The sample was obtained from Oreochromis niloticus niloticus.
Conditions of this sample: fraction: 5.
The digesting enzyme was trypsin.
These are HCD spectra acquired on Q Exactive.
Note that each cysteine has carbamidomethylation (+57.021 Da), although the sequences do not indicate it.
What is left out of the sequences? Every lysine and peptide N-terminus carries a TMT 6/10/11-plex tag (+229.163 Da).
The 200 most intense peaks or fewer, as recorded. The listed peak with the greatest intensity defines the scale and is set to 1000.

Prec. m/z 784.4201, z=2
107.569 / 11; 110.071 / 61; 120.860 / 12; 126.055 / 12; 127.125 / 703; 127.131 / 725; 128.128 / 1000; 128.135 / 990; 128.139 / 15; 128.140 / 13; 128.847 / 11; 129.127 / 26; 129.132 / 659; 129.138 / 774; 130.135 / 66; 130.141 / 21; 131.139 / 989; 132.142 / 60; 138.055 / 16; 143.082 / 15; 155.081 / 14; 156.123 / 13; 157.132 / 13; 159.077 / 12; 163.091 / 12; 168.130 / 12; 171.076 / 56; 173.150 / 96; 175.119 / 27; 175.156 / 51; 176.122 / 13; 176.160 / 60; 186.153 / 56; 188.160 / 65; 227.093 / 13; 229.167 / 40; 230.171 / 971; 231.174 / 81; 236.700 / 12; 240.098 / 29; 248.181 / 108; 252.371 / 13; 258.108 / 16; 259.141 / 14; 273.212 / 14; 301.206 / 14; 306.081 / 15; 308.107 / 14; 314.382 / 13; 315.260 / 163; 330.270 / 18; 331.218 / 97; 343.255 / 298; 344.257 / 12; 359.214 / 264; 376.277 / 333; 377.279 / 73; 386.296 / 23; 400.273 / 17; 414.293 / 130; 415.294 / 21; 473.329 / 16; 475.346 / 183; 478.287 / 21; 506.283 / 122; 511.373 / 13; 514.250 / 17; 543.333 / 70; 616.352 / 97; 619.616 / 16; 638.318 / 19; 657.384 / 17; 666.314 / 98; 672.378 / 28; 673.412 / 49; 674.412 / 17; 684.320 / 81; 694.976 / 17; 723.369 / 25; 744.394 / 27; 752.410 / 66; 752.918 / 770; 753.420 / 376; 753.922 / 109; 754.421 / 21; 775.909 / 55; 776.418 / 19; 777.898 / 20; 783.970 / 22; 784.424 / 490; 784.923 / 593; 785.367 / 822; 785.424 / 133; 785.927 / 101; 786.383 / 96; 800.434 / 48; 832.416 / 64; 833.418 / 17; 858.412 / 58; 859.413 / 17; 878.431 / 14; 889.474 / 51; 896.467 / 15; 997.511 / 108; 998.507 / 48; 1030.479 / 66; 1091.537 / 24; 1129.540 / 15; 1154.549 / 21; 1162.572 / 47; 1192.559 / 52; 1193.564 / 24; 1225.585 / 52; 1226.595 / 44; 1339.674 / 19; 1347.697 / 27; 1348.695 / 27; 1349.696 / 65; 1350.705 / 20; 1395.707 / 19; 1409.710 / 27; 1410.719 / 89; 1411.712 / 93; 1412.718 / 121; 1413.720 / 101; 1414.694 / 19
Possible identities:
1) IAEEQYNDK (95%)
Elemental formula: C63[13C]8H112N14[15N]2O23 | Error: -2.5 ppm | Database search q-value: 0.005 | From protein: Endoplasmin (HSP90B1, A0A669BCF4) | Observed mass: 1566.826 Da | Residues whose order the peaks leave open: Y6-D8
Annotation:
- tag reporter, 127.125
- tag reporter, 127.131
- tag reporter, 128.128
- tag reporter, 128.135
- tag reporter, 128.139
- tag reporter, 128.140
- tag reporter, 129.127
- tag reporter, 129.132
- tag reporter, 129.138
- tag reporter, 130.135
- tag reporter, 130.141
- tag reporter, 131.139
- tag reporter isotope, 132.142
- intact tag, 230.171
- intact tag isotope, 231.174
- a1, 315.260
- b1, 343.255
- b1 isotope, 344.257
- y1, 376.277
- y1 isotope, 377.279
- a2, 386.296
- b2, 414.293
- b2 isotope, 415.294
- b3, 543.333
- b4, 672.378
- precursor-NH3(2+), 775.909
- precursor(2+), 784.424
- precursor(2+) isotope, 784.923
- precursor(2+) 2nd isotope, 785.424
- precursor(2+) 3rd isotope, 785.927
- b5, 800.434
- y5, 896.467
- y7, 1154.549
- b8, 1192.559
- b8 isotope, 1193.564
- y8, 1225.585
- y8 isotope, 1226.595